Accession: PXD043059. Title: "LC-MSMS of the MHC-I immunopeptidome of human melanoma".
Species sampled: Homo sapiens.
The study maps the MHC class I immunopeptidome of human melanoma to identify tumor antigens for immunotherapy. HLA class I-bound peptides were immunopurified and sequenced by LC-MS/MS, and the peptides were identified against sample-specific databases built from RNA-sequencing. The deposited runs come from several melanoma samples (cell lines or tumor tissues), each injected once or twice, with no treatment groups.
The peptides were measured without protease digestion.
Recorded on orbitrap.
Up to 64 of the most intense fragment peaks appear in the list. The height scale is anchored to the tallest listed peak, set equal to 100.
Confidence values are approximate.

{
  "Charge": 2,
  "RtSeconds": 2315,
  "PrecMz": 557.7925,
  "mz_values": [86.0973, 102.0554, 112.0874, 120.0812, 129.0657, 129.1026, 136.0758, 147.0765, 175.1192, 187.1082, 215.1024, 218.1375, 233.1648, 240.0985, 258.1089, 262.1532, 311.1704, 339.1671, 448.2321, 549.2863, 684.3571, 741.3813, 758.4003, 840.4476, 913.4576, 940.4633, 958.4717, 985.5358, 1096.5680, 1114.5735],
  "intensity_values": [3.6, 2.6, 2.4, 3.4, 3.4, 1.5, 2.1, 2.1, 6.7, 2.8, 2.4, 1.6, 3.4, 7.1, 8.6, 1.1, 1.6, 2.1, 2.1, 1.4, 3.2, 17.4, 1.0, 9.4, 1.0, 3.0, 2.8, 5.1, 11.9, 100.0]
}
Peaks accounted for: {"175.1192": "y1 +R", "262.1532": "y2 +S", "448.2321": "y3 +W", "758.4003": "y6 +GPR", "985.5358": "y8 +QV", "258.1089": "b2 +EQ", "940.4633": "b8", "684.3571": "y5-NH3", "741.3813": "y6-NH3", "840.4476": "y7-NH3", "240.0985": "b2-H2O", "339.1671": "b3-H2O", "102.0554": "a1", "549.2863": "prec-NH3(2+)", "1114.5735": "prec", "112.0874": "Imm-R-NH3"}
Proposed sequence: EQVGPRWSR (0.99)
Chemical formula: C48H75N17O14; Calculated mass: 1113.5679 Da; Mass error: +2.2 ppm; Explained intensity: 80%; Protein match: Semaphorin-4C (SEMA4C, Q9C0C4); Residues: 402-410